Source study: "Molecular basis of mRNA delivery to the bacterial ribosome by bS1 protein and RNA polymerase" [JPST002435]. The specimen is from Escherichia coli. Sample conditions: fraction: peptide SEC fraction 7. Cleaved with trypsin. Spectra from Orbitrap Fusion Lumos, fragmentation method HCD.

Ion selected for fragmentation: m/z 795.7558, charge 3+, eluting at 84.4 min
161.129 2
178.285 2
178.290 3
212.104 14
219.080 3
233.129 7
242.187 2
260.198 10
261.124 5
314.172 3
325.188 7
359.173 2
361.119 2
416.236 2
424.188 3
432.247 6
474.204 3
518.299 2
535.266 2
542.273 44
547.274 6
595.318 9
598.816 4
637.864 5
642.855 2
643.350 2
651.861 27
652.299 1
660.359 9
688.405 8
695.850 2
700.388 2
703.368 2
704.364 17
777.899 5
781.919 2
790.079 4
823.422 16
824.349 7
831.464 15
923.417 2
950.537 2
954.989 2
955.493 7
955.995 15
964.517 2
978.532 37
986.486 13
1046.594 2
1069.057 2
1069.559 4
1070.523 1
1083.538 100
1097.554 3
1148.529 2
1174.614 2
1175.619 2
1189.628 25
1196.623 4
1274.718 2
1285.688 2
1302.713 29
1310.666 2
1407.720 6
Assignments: none
Candidate peptides: none found